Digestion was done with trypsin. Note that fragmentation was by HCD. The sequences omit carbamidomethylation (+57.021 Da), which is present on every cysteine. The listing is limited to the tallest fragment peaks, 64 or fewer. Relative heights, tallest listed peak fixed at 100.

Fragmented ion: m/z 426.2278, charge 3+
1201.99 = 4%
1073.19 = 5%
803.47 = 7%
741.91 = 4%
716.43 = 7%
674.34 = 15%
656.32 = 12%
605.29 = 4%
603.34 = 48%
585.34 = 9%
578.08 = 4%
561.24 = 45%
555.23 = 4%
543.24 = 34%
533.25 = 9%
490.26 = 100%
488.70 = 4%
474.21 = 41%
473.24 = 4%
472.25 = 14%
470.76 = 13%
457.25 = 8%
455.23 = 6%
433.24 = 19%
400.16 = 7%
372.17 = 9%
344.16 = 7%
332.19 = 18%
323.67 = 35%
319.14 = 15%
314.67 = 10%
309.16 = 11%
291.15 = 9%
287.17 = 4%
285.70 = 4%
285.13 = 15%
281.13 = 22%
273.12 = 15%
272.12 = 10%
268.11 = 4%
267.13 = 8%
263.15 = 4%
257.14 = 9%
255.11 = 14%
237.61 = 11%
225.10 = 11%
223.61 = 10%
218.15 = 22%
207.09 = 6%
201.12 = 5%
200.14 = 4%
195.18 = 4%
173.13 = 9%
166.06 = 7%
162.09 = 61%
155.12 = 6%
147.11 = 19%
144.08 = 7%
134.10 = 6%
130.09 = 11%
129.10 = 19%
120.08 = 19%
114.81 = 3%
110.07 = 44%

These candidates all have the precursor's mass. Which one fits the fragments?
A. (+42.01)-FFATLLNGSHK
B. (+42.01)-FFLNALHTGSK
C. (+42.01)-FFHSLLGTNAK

C, (+42.01)-FFHSLLGTNAK. Matched b and y ions per candidate: 2 for A, 2 for B and 15 for C.

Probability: 99%
Interpreted peaks: 110.07 imm H, 120.08 imm F, 129.10 y1-H2O, 130.09 y1-NH3, 147.11 y1, 162.09 a1, 200.14 y2-H2O, 201.12 y2-NH3, 207.09 int. HS-H2O, 218.15 y2, 225.10 int. HS, 237.61 b3++, 255.11 int. GTN-H2O, 257.14 int. FH-CO, 272.12 b4-H2O++, 273.12 int. GTN, 281.13 b4++, 285.13 int. FH, 309.16 a2, 319.14 b2-H2O, 332.19 y3, 344.16 int. GTNA, 372.17 int. FHS, 433.24 y4, 470.76 y9++, 472.25 y5-H2O, 473.24 b8++, 474.21 b3, 490.26 y5, 533.25 a4, 543.24 b4-H2O, 561.24 b4, 585.34 y6-H2O, 603.34 y6, 656.32 b5-H2O, 674.34 b5, 716.43 y7, 803.47 y8